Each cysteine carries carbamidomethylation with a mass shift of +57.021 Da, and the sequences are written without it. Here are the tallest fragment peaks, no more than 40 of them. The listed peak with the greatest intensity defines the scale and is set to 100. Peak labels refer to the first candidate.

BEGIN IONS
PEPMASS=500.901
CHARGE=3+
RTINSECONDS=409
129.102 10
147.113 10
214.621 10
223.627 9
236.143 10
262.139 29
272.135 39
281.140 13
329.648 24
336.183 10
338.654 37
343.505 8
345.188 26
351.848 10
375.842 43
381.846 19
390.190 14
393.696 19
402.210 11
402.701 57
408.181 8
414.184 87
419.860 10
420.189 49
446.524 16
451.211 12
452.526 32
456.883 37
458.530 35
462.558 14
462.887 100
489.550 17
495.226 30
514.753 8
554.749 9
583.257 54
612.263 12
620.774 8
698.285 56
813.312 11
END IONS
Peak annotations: [(147.113, "y1"), (262.139, "y2"), (402.210, "y6++"), (462.558, "y11+++"), (583.257, "b5"), (698.285, "b6"), (813.312, "b7"), (129.102, "y1-H2O"), (336.183, "y5-NH3++"), (393.696, "y6-NH3++"), (451.211, "y7-NH3++"), (554.749, "b9-NH3++"), (495.226, "p-NH3+++")]
Rank 1: DHRSSDDRRNDK
Confidence in the match: highly likely
Formula: C56H93N25O24 | Cleavages seen: 6 of 11 | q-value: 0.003 | From protein: Uncharacterized protein LOC113496134 (LOC113496134, A0A7E5VRY9) | Position in protein: 1007-1018 | Species: Trichoplusia ni | Order not shown by the fragments: H2-S5, R8-N10

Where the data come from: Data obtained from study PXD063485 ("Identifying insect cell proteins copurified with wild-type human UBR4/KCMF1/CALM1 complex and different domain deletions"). Sample organism: Trichoplusia ni. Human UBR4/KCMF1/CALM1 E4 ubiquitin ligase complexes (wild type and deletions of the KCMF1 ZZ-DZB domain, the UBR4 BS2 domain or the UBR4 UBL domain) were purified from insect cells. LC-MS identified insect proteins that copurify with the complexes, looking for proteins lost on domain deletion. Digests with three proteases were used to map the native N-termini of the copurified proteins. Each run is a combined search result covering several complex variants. Cleavage enzyme: trypsin. How were the spectra acquired? On Orbitrap Exploris 480, using HCD.